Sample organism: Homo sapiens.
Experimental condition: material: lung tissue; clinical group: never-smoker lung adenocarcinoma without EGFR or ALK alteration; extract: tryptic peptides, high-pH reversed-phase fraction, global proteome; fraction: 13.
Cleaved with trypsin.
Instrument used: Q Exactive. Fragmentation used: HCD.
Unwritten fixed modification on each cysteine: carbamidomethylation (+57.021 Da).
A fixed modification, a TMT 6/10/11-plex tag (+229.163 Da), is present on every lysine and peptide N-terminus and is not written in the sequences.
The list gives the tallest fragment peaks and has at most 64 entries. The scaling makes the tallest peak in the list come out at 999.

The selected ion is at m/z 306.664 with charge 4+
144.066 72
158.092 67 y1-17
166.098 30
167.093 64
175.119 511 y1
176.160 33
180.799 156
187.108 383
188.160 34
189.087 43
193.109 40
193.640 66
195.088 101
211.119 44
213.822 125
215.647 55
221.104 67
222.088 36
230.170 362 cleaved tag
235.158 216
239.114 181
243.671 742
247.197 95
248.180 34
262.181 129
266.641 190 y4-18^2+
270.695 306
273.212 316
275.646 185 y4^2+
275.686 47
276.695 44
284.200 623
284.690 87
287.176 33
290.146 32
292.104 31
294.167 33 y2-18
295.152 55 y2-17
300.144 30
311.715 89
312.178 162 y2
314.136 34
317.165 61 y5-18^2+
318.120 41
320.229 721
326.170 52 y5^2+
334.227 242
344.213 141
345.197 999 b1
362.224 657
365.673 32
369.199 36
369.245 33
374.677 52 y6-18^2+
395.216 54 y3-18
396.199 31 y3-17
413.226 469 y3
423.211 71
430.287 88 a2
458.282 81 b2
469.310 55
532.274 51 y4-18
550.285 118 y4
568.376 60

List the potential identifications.
DIDTHTHR - very strong, 99%

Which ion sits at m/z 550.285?
m/z 550.285 = y4; the last 4 residues (HTHR), charge 1+.

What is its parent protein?
ATP-dependent RNA helicase DDX42 (DDX42, Q86XP3), residues 578 to 585.